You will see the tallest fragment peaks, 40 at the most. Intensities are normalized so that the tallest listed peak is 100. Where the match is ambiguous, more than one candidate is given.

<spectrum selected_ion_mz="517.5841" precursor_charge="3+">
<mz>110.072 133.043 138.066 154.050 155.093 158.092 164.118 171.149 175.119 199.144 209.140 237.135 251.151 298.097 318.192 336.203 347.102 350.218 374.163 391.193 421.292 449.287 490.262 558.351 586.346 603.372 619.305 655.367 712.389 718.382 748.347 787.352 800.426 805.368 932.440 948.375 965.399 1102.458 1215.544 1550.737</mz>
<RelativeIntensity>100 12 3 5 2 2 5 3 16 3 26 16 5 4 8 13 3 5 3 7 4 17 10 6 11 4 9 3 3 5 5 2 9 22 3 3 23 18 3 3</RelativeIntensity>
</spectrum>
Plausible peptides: {"HVVLHC(+57.02)GEEVSER": "99%"}
Modified residues: carbamidomethylation on C6
Molecular formula: C64H103N21O22S
Theoretical neutral mass: 1549.7307 Da
Error: -0.2 ppm
What each peak is:
110.072 → imm. H
133.043 → imm. C(cam)
158.092 → y1-NH3
171.149 → int VV-CO
175.119 → y1
199.144 → int VV
209.140 → a2
237.135 → b2
251.151 → int LH
298.097 → int HC(+57.02)
318.192 → b3-H2O
336.203 → b3
347.102 → int C(+57.02)GE
350.218 → int VLH
374.163 → y3-NH3
391.193 → y3
421.292 → a4
449.287 → b4
490.262 → y4
558.351 → a5
586.346 → b5
619.305 → y5
748.347 → y6
787.352 → y7-H2O
805.368 → y7
932.440 → b8
948.375 → y8-NH3
965.399 → y8
1102.458 → y9
1215.544 → y10
1550.737 → p

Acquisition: Organisms in this study: Spodoptera frugiperda and Trichoplusia ni. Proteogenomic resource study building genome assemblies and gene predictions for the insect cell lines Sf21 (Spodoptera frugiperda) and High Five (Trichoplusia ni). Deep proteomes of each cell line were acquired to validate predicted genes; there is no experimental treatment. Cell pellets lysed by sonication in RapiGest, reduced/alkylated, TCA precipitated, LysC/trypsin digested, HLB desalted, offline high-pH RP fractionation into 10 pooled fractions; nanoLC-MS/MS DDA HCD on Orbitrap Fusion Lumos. The sample: strain: Sf21; material: cells; extract: tryptic peptides, high pH reversed-phase prefractionated; method: MaxQuant Andromeda peak list, HCD FTMS. Protease for the digest: trypsin. Peaks come from MaxQuant's processed lists, in which most multiply charged fragments are given as 1+.